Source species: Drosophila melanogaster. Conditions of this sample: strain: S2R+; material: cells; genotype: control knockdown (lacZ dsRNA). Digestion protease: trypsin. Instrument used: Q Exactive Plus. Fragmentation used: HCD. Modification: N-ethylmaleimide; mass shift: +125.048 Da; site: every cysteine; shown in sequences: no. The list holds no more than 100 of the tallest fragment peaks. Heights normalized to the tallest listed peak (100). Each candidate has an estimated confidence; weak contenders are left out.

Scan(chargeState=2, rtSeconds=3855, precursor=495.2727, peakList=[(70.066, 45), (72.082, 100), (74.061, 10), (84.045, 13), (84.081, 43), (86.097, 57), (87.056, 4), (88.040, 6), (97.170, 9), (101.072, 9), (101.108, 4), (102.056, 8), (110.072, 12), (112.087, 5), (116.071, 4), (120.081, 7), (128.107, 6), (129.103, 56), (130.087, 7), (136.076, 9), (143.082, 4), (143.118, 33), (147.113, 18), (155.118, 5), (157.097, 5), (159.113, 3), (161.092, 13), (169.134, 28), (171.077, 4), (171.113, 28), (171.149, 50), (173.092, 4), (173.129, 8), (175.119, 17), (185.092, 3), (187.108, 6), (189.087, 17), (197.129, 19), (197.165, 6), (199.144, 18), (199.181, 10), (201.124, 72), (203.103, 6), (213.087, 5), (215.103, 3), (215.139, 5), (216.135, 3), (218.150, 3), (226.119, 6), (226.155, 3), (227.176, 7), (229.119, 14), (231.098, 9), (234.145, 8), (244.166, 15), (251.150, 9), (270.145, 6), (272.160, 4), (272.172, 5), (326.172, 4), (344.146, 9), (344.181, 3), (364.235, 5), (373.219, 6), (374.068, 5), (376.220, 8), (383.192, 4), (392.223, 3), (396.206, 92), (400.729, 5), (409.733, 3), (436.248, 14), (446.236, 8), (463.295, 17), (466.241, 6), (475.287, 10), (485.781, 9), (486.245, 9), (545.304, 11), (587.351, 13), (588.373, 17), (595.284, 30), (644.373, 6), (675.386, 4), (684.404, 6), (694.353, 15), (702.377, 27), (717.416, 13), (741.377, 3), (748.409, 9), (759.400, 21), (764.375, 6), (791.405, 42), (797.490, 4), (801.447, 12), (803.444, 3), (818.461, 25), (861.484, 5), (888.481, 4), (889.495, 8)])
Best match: VVPVEYQR (confidence 95%)
PTMs: none | Formula: C45H72N12O13 | Monoisotopic mass: 988.5342 Da | Intensity explained: 33% | Backbone bonds with an ion: 5 of 7 | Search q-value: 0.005 | Source protein: Combover, isoform A (cmb, Q9VU76) | Position in protein: 501-508 | Order not fixed by the main ion series: Y6-Q7
Identified fragments:
| m/z | ion |
|---|---|
| 175.119 | y1 +R |
| 466.241 | y3 +YQ |
| 595.284 | y4 +E |
| 694.353 | y5 +V |
| 791.405 | y6 +P |
| 396.206 | y6++ |
| 199.144 | b2 +VV |
| 171.149 | a2 |
| 326.172 | internal PVE |
| 70.066 | immonium P |
| 72.082 | immonium V |
| 84.045 | immonium E-H2O |
| 101.072 | immonium Q |
| 102.056 | immonium E |
| 112.087 | immonium R-NH3 |
| 136.076 | immonium Y |
Apparently also in the isolation window: DIDVVNGAGK, 2+, precursor 494.26. Ions: y1 147.113, b2 229.119, b3 344.146, y5 446.236, y6 545.304, y7 644.373, y8 759.400